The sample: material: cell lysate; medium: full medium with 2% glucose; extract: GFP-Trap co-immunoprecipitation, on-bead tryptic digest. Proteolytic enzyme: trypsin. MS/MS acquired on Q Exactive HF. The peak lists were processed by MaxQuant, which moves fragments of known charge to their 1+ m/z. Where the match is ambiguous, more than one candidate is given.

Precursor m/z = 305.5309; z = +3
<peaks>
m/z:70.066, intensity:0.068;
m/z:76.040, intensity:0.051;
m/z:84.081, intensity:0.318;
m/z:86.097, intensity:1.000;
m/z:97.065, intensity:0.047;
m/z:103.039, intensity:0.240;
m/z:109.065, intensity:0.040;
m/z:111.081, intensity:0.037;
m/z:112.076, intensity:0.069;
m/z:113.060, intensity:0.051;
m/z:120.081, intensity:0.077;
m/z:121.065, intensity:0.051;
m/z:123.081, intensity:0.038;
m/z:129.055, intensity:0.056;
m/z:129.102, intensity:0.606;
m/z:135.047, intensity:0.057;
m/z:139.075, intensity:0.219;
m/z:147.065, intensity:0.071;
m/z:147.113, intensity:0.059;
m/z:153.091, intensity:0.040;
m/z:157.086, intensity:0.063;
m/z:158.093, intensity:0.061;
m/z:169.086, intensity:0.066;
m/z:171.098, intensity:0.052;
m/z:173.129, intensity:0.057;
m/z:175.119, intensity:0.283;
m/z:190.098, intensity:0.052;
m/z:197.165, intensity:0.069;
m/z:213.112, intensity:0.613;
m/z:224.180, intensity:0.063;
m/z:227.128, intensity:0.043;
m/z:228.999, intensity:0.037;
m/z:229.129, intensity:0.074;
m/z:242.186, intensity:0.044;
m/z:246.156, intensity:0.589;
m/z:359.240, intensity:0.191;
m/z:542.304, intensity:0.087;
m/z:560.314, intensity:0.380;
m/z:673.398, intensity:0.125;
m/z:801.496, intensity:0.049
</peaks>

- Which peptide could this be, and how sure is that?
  {"LKIGGSLAR": 0.99}

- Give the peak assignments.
  y1 = 175.119, y2 = 246.156, y3 = 359.240, y6 = 560.314, y7 = 673.398, y8 = 801.496, b2 = 242.186, y1-NH3 = 158.093, y2-NH3 = 229.129, y6-H2O = 542.304, Imm-K-NH3 = 84.081, Imm-L/I = 86.097

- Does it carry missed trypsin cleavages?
  After K2; 1 in total.

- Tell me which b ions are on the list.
  b2.

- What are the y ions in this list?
  y1, y2, y3, y6, y7 and y8.

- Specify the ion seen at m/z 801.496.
  m/z 801.496 is assigned as y8, that is, the last 8 residues (KIGGSLAR), charge 1+.